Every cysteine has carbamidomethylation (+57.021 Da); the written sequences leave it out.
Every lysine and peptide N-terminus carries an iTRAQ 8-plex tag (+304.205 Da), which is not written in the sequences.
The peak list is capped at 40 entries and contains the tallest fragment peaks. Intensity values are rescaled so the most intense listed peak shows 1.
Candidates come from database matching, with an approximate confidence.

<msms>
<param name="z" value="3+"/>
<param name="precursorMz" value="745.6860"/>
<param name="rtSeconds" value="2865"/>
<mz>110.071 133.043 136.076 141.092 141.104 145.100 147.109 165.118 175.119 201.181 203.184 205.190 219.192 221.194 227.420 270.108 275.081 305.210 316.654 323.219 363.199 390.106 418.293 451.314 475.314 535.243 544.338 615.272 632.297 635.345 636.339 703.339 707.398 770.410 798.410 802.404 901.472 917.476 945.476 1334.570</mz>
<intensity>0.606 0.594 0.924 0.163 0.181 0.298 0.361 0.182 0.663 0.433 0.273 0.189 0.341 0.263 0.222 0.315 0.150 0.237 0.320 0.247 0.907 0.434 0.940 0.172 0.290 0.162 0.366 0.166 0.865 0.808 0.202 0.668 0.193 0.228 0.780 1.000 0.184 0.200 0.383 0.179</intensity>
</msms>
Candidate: LGCYFCNDVVAPGDSTR (very high, 99%)
Modifications: only the fixed ones
Chemical formula: C88[13C]7H147N26[15N]O31S2
Calculated mass: 2234.0403 Da
Matched intensity: 71%
Order not fixed by the main ion series: C6-D8, G13-D14, S15-T16
Fragment ions: imm(C(cam)) = 133.043; imm(Y) = 136.076; y1 = 175.119; int PGD = 270.108; int CN = 275.081; cleaved tag = 305.210; y6++ = 316.654; y3 = 363.199; int CND = 390.106; b1 = 418.293; b2 = 475.314; y5 = 535.243; y6-NH3 = 615.272; y6 = 632.297; b3 = 635.345; y7 = 703.339; a4 = 770.410; b4 = 798.410; y8 = 802.404; y9 = 901.472; a5 = 917.476; b5 = 945.476; b8 = 1334.570

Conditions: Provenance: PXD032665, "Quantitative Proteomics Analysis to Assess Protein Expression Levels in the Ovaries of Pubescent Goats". Sample: Capra hircus. Ovarian proteins extracted, trypsin digested, iTRAQ labelled and pooled; Easy-nLC 1200 C18 nano-LC (60 min gradient) coupled to Orbitrap Exploris 480, nano-ESI positive, data-dependent acquisition with HCD. Protease used: trypsin.